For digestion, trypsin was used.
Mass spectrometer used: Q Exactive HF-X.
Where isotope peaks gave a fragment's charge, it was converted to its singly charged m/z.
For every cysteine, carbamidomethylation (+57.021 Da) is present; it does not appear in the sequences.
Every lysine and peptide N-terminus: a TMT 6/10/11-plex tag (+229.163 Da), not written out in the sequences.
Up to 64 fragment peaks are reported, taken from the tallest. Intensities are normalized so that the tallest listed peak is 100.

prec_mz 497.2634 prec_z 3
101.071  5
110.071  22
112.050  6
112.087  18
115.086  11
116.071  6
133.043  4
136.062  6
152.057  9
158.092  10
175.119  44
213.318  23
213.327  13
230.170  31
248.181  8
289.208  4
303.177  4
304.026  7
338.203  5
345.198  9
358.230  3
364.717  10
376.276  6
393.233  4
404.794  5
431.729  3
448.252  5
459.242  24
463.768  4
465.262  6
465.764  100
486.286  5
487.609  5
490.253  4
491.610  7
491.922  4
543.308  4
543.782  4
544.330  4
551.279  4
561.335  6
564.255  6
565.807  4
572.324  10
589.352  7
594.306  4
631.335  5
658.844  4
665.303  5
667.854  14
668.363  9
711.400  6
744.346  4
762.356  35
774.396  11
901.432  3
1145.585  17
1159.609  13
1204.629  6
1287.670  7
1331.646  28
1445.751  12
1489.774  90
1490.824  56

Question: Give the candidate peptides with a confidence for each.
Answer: DNLRPTCTQR
Probability correct: 99%
Alternative assignments: -

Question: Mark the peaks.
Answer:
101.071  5 imm. Q
110.071  22 unknown
112.050  6 unknown
112.087  18 imm. R-NH3
115.086  11 unknown
116.071  6 unknown
133.043  4 imm. C(cam)
136.062  6 unknown
152.057  9 unknown
158.092  10 y1-NH3
175.119  44 y1
213.318  23 unknown
213.327  13 unknown
230.170  31 whole tag
248.181  8 unknown
289.208  4 unknown
303.177  4 y2
304.026  7 unknown
338.203  5 unknown
345.198  9 b1
358.230  3 unknown
364.717  10 b4++
376.276  6 unknown
393.233  4 unknown
404.794  5 unknown
431.729  3 unknown
448.252  5 unknown
459.242  24 b2
463.768  4 b6++
465.262  6 unknown
465.764  100 unknown
486.286  5 unknown
487.609  5 unknown
490.253  4 unknown
491.610  7 unknown
491.922  4 unknown
543.308  4 unknown
543.782  4 b7++
544.330  4 a3
551.279  4 unknown
561.335  6 unknown
564.255  6 y4
565.807  4 unknown
572.324  10 b3
589.352  7 unknown
594.306  4 b8++
631.335  5 unknown
658.844  4 unknown
665.303  5 y5
667.854  14 unknown
668.363  9 unknown
711.400  6 b4-NH3
744.346  4 y6-H2O
762.356  35 y6
774.396  11 unknown
901.432  3 y7-NH3
1145.585  17 y9
1159.609  13 unknown
1204.629  6 unknown
1287.670  7 unknown
1331.646  28 unknown
1445.751  12 unknown
1489.774  90 prec
1490.824  56 unknown

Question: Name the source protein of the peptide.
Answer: TRIO and F-actin-binding protein (TRIOBP, Q9H2D6), residues 842 to 851.

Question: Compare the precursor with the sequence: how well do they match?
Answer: Calculation gives m/z 497.2629, hence an error of +0.9 ppm.

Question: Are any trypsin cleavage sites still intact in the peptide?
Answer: No, none.

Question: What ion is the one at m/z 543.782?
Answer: Peak m/z 543.782 -> b7++: the first 7 residues (DNLRPTC), charge 2+.